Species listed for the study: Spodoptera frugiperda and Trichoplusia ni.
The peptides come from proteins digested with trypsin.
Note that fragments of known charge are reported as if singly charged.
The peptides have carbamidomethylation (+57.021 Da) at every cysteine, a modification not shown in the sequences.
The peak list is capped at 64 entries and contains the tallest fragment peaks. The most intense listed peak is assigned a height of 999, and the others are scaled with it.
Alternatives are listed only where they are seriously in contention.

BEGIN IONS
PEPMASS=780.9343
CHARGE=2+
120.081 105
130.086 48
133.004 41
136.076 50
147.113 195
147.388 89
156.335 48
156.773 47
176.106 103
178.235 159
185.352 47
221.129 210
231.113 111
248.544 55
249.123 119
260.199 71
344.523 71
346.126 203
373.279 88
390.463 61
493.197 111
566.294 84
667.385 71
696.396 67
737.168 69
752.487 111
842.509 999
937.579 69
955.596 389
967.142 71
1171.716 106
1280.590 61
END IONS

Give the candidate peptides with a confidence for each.
FTEDLIGNQGLLIK
Estimated probability: 99%
Competing matches: none close

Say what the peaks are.
842.509 y8, 955.596 y9, 221.129 a2, 346.126 int(TED), 147.113 y1, 249.123 b2, 231.113 b2-H2O, 493.197 b4, 120.081 imm(F), 373.279 y3, 260.199 y2, 130.086 y1-NH3